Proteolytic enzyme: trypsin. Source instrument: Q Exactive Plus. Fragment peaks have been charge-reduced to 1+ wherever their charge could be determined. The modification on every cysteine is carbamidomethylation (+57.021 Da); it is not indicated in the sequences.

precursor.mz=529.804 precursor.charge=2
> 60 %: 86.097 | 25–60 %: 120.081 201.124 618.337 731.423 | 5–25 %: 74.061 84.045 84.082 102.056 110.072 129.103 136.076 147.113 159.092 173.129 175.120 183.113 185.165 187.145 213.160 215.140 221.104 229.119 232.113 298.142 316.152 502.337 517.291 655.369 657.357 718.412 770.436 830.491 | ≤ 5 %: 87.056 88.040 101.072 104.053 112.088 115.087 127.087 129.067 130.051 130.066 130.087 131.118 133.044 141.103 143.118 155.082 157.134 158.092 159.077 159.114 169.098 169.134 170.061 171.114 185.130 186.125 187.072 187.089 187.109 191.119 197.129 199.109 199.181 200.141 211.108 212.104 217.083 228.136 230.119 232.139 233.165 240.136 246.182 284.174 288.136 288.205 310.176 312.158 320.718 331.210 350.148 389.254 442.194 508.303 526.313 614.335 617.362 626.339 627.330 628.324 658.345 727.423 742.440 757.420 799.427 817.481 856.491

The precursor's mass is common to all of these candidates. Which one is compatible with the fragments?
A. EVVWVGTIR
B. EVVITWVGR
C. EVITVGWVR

The answer is B.

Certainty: 0.99
Annotated peaks: 74.061 Imm-T, 84.045 Imm-E-H2O, 86.097 Imm-L/I, 102.056 a1, 112.088 Imm-R-NH3, 158.092 y1-NH3, 159.092 Imm-W, 175.120 y1, 185.165 internal VI-CO, 187.145 internal IT-CO, 197.129 internal IT-H2O, 201.124 a2, 211.108 b2-H2O, 213.160 internal VI, 215.140 internal IT, 229.119 b2, 230.119 b2+i, 232.139 y2, 288.136 internal TW, 310.176 b3-H2O, 331.210 y3, 517.291 y4, 618.337 y5, 731.423 y6, 830.491 y7